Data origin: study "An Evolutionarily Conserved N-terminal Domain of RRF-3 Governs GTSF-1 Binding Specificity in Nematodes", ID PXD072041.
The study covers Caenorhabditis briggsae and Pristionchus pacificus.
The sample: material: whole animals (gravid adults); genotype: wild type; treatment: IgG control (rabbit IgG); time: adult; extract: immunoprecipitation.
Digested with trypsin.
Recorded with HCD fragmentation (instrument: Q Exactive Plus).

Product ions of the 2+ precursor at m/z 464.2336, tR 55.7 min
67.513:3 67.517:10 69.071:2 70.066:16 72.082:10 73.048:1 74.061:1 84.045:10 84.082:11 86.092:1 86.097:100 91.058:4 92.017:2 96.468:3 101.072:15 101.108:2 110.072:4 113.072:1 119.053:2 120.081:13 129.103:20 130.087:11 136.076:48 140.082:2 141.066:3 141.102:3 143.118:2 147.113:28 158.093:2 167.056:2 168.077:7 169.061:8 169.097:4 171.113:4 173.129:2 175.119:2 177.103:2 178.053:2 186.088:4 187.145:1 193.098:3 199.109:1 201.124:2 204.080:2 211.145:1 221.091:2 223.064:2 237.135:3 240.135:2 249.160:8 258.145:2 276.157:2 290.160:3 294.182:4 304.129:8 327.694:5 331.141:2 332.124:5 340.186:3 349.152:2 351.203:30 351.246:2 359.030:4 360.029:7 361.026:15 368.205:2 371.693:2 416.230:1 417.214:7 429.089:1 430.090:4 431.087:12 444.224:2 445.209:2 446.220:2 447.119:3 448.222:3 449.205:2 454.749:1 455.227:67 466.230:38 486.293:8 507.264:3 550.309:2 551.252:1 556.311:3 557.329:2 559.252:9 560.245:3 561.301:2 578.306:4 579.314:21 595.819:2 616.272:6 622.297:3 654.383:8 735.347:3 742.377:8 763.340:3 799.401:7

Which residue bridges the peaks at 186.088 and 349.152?
Measured gap 163.064 versus residue mass 163.063: a match to tyrosine (Y).

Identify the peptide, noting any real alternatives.
QGYIDGFK, probability 99%

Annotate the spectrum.
Imm-L/I (86.097), precursor-H2O++ (455.227), Imm-Y (136.076), y4 (466.230), y3 (351.203), y1 (147.113), y5 (579.314), y1-H2O (129.103), a1 (101.072), Imm-F (120.081), y1-NH3 (130.087), Imm-K-NH3 (84.082), Imm-Q-NH3 (84.045), b5-H2O (559.252), y6 (742.377), b2-NH3 (169.061), b2-H2O (168.077), y7 (799.401), b6-H2O (616.272), b3-NH3 (332.124), b2 (186.088), y2 (294.182), y4-H2O (448.222), y5++ (290.160), b7-H2O (763.340), internal GY-CO (193.098), b3-H2O (331.141), a2 (158.093), y6++ (371.693), b3 (349.152), b4-H2O (444.224), y5-H2O (561.301), b4-NH3 (445.209), y4-NH3 (449.205), internal GY (221.091), Imm-K (101.108)

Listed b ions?
b2 and b3.